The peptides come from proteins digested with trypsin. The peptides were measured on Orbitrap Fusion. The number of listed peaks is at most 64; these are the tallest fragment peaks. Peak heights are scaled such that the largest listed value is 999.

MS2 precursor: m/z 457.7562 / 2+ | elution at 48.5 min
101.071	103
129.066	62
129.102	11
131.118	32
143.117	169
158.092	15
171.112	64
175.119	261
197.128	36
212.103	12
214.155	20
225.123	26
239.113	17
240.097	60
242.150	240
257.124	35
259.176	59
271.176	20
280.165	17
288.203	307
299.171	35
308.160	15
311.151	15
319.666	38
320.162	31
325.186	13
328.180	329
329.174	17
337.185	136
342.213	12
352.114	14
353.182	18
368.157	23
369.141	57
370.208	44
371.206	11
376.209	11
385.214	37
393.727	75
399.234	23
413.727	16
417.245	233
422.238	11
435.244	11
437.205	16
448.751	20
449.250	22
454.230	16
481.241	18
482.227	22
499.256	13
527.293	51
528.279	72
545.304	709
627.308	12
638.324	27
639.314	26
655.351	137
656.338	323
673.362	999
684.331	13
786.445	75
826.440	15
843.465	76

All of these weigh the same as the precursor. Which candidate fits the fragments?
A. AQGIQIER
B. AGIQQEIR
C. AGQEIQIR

Final answer: B, AGIQQEIR. Number of matched b and y ions: 7 for A, 14 for B and 10 for C.

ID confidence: firm
Ions assigned:
ion	m/z
a2	101.071
b2	129.066
internal GI-CO	143.117
y1-NH3	158.092
internal GI	171.112
y1	175.119
a3	214.155
b3	242.150
internal QQ	257.124
y2-NH3	271.176
y2	288.203
internal GIQ	299.171
y5-H2O++	328.180
y5++	337.185
a4	342.213
b4-NH3	353.182
b4	370.208
y6-NH3++	385.214
y6++	393.727
y3-H2O	399.234
y7-NH3++	413.727
y3	417.245
y7++	422.238
prec-H2O++	448.751
prec-H2O++ isotope	449.250
b5-NH3	481.241
y4-H2O	527.293
y4-NH3	528.279
y4	545.304
b6	627.308
y5-H2O	655.351
y5-NH3	656.338
y5	673.362
y6	786.445
y7-NH3	826.440
y7	843.465